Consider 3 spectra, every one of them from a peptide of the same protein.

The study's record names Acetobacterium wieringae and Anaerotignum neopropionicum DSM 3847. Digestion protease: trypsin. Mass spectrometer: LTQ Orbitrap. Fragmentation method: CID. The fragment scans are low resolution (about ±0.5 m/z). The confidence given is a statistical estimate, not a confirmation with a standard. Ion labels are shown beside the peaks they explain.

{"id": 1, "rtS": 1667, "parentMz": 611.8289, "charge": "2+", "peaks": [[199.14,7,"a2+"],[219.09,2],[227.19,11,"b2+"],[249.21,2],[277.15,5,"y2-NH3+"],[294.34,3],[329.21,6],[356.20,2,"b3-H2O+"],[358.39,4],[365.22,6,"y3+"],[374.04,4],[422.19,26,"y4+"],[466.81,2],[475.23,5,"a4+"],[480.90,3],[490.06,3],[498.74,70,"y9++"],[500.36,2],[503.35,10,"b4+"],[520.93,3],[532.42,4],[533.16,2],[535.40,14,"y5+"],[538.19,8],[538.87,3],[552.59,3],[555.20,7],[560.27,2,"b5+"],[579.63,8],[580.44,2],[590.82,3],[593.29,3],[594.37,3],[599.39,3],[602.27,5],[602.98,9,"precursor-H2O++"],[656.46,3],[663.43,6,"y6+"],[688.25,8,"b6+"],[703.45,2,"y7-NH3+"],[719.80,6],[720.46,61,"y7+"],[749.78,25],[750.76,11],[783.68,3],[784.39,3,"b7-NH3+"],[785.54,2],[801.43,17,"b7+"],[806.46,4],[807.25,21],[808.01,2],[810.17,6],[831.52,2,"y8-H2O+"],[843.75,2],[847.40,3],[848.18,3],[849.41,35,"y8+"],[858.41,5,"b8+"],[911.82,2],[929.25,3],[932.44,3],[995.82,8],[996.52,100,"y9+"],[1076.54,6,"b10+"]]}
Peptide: ILFEGQLGAM[Oxidation]K
Posterior probability: 99%

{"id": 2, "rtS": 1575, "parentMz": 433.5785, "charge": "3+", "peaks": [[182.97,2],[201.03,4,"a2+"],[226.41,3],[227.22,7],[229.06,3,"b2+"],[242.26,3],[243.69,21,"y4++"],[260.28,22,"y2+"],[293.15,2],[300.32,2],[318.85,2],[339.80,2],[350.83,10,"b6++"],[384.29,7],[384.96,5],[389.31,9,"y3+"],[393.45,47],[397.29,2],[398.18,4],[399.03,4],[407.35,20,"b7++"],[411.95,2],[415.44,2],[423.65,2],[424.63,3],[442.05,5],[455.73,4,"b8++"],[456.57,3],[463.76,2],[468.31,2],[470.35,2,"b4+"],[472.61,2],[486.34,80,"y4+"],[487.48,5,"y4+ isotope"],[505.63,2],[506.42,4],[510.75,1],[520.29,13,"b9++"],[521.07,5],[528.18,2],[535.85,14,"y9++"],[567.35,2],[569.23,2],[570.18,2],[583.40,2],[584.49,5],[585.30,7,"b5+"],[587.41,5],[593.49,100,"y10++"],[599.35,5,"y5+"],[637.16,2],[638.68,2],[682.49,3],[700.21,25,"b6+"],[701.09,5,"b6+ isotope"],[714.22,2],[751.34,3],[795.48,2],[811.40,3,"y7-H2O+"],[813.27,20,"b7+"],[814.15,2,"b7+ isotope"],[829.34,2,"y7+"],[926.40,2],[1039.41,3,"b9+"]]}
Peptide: IDKLDDLPEIK
Posterior probability: 99%

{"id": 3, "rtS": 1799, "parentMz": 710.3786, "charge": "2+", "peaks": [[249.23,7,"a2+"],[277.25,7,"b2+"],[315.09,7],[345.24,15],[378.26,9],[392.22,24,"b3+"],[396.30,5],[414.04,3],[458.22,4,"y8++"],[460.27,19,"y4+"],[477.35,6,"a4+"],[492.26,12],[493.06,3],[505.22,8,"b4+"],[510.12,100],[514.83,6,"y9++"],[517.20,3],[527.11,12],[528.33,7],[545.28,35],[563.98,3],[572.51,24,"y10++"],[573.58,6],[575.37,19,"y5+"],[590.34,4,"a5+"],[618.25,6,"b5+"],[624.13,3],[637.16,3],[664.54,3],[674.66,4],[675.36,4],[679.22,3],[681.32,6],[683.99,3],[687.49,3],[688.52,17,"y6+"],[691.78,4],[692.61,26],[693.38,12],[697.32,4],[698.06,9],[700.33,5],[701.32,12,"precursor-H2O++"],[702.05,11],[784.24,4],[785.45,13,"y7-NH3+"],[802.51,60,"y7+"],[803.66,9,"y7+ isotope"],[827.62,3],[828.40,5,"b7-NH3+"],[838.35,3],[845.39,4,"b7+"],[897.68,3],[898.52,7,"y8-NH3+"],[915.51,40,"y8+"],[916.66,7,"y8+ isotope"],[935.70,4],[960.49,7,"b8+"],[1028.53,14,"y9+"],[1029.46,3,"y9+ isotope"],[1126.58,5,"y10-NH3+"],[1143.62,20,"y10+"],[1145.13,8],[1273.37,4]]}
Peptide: FEDLLNLDNAKK
Posterior probability: 99%

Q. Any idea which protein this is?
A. Adenylosuccinate synthetase (purA, A0A5D0WUW0, Acetobacterium wieringae).

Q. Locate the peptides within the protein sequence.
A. FEDLLNLDNAKK (144-155), ILFEGQLGAMK (213-223), IDKLDDLPEIK (331-341).

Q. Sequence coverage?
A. 34/422 residues (8%).